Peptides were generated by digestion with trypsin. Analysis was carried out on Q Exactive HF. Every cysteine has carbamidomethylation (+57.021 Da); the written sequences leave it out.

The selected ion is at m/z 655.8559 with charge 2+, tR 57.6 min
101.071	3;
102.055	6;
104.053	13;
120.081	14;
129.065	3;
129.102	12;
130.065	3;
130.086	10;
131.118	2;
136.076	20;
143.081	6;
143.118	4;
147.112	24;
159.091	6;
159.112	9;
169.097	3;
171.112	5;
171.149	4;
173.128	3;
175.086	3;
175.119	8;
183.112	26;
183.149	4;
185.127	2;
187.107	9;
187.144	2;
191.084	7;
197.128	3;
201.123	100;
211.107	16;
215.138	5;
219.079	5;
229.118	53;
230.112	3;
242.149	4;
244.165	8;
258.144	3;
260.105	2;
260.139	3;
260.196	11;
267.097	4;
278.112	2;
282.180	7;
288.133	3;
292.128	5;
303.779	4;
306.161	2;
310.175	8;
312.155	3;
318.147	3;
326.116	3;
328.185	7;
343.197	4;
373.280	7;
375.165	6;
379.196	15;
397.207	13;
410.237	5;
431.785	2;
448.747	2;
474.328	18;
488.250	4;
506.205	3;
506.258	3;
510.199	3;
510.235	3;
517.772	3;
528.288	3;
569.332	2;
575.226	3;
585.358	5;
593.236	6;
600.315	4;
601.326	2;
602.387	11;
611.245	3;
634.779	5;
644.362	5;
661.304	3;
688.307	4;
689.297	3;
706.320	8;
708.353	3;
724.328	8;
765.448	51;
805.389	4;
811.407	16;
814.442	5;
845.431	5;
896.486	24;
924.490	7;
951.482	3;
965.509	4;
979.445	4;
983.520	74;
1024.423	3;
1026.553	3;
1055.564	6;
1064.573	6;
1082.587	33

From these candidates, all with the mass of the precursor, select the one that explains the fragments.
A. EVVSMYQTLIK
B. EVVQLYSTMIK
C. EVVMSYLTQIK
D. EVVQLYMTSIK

Final answer: A, EVVSMYQTLIK. Matched b and y ions: 12 for A, 7 for B, 8 for C and 7 for D.

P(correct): 0.99
Ions assigned: 147.112 y_1 +K, 260.196 y_2 +I, 373.280 y_3 +L, 474.328 y_4 +T, 602.387 y_5 +Q, 765.448 y_6 +Y, 896.486 y_7 +M, 448.747 y_7++, 983.520 y_8 +S, 1082.587 y_9 +V, 229.118 b_2 +EV, 328.185 b_3 +V, 129.102 y_1-H2O, 130.086 y_1-NH3, 585.358 y_5-NH3, 965.509 y_8-H2O, 1064.573 y_9-H2O, 211.107 b_2-H2O, 310.175 b_3-H2O, 397.207 b_4-H2O, 102.055 a_1, 201.123 a_2, 159.112 int. VS-CO, 169.097 int. VS-H2O, 187.107 int. VS, 187.144 int. TL-CO, 191.084 int. SM-CO, 197.128 int. TL-H2O, 215.138 int. TL, 219.079 int. SM, 230.112 int. QT, 292.128 int. YQ, 318.147 int. VSM, 343.197 int. QTL, 506.258 int. YQTL, 510.199 int. SMYQ, 101.071 imm(Q), 104.053 imm(M), 136.076 imm(Y)